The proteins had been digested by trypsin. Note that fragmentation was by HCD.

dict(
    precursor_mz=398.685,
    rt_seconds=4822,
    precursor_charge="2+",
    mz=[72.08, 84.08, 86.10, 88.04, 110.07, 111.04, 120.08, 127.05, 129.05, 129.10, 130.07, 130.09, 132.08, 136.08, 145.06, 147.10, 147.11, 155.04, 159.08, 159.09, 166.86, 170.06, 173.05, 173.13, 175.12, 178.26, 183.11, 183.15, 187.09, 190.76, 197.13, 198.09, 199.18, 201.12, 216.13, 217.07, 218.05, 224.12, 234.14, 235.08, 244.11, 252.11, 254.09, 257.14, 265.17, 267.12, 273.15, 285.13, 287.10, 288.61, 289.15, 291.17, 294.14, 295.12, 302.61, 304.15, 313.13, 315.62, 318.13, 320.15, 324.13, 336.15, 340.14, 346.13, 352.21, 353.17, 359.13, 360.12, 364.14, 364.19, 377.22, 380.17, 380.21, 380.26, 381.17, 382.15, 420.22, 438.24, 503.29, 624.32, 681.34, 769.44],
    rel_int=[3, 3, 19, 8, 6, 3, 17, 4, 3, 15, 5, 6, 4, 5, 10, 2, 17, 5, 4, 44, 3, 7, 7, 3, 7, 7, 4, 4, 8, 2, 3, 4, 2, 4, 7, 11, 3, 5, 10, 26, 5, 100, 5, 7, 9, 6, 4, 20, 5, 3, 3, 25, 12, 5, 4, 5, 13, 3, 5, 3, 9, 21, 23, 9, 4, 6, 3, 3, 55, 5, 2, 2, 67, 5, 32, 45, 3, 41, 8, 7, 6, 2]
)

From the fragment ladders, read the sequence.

Charge 2+ and m/z 398.685 put the neutral mass of the precursor at 795.355 Da.

The y ions, taken from the C-terminus, build up from water plus a proton (19.018):
y1 147.11: +128.09 = K
y2 234.14: +87.03 = S
y3 291.17: +57.03 = G
y4 438.24: +147.07 = F
y5 624.32: +186.08 = W
y6 681.34: +57.02 = G
Last y -> MH+ (whole peptide): 115.02 = D

b series, read from the N-terminus, starting from a proton (1.007):
b2 173.05: +172.04 = possibly D + G (order not shown)
b3 359.13: +186.08 = W

The peptide DGWFGSK is the match, with a theoretical mass of 795.355 Da.

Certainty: high
Marked peaks:
* 147.11 = y1 +K
* 234.14 = y2 +S
* 291.17 = y3 +G
* 438.24 = y4 +F
* 624.32 = y5 +W
* 681.34 = y6 +G
* 173.05 = b2 +DG
* 359.13 = b3 +W
* 129.10 = y1-H2O
* 130.09 = y1-NH3
* 216.13 = y2-H2O
* 273.15 = y3-H2O
* 420.22 = y4-H2O
* 304.15 = y5-NH3++
* 155.04 = b2-H2O
* 88.04 = a1
* 145.06 = a2
* 84.08 = imm(K-NH3)
* 120.08 = imm(F)
* 159.09 = imm(W)